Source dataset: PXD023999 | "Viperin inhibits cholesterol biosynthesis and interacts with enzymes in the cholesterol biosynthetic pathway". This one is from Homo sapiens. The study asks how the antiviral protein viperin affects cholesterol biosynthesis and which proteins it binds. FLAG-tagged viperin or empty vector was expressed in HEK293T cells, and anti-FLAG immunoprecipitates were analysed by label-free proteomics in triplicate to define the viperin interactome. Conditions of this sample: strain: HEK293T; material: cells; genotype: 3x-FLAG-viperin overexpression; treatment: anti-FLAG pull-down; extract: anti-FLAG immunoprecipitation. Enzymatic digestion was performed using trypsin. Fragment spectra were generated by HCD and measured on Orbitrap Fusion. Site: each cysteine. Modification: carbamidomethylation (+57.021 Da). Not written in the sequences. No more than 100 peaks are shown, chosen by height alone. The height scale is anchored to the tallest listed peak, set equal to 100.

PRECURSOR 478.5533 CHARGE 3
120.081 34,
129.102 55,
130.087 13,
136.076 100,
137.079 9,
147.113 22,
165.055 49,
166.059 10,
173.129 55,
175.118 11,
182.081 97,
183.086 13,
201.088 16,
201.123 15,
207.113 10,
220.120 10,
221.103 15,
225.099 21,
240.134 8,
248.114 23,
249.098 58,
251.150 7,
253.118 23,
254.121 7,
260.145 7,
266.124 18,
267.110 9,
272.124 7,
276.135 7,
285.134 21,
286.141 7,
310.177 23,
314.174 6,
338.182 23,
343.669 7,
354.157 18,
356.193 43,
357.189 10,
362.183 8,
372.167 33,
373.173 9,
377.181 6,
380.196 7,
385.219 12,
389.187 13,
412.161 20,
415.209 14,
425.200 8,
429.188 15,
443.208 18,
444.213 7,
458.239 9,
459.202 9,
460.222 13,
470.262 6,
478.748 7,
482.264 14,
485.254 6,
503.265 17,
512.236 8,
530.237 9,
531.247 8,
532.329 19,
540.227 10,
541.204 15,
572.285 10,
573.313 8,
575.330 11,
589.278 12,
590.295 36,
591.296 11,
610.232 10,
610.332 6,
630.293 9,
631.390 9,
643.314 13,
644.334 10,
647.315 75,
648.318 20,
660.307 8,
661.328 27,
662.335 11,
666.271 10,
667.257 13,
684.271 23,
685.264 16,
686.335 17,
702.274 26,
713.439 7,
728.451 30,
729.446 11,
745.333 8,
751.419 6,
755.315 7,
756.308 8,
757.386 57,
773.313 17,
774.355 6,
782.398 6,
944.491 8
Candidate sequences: {"QHYESGAASFHSL": "confident"}
PTMs: none
Chemical formula: C63H88N18O21
Calculated monoisotopic mass: 1432.6371 Da
Precursor mass error: +0.6 ppm
Backbone bonds with an ion: 7 of 12
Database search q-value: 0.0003
Protein match: Prenylcysteine oxidase 1-like (PCYOX1L, Q8NBM8)
Position in protein: 75-87
Measured neutral mass: 1432.638 Da
Peptide ends: one end was not made by the enzyme
Order not fixed by the main ion series: Q1-H2, E4-G6, H11-L13
Fragment assignments:
imm F: 120.08
imm Y: 136.08
imm Y isotope: 137.08
y2-H2O: 201.12
b2-H2O: 248.11
b2-NH3: 249.10
b2: 266.12
y3-H2O: 338.18
internal SFH-H2O: 354.16
y3: 356.19
internal SFH: 372.17
internal SFH isotope: 373.17
internal AASF: 377.18
b3-NH3: 412.16
b3: 429.19
y4-H2O: 485.25
y4: 503.27
b4-H2O: 540.23
b4-NH3: 541.20
y5-H2O: 572.29
y5: 590.30
y5 isotope: 591.30
y6-H2O: 643.31
y6: 661.33
y6 isotope: 662.34
b6-H2O: 684.27
b6-NH3: 685.26
b6: 702.27
b7-H2O: 755.32
b7-NH3: 756.31
b7: 773.31